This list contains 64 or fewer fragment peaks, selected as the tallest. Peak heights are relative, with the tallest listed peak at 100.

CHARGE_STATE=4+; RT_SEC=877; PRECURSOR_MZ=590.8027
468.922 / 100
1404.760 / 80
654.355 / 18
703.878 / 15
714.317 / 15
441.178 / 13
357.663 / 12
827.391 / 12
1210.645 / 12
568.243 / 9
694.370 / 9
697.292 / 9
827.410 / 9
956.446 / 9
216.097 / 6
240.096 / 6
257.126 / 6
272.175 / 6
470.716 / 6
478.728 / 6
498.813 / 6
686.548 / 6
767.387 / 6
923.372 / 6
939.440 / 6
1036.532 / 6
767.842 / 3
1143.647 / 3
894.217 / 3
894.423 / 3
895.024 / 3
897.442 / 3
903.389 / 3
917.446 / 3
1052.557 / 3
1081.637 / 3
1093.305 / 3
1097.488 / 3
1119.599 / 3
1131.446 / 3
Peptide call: QQNSQQLEPPSASFVPGHRPR [fairly high, 90%]
Matched intensity: 74%; Order not shown by the fragments: N3-Q6, S11-A12, S13-R19, P20-R21
Identified fragments:
272.175	y2
1052.557	y9
1210.645	y11
654.355	y12^2+
1404.760	y13
468.922	y13^3+
767.387	y14^2+
257.126	b2
714.317	b6
827.391	b7
956.446	b8
694.370	y13-17^2+
240.096	b2-17
441.178	b4-17
568.243	b5-18
697.292	b6-17
216.097	SQ internal

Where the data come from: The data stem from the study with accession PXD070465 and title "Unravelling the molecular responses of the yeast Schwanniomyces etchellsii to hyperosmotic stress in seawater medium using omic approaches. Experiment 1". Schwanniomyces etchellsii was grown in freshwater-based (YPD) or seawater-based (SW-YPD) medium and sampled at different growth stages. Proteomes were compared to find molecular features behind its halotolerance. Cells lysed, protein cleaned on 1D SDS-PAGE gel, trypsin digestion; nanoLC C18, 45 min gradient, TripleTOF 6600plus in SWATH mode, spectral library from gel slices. Conditions of this sample: organism: Schwanniomyces etchellsii; strain: CECT 11406; material: yeast cells. For digestion, trypsin was used. The instrument used was TripleTOF 6600+.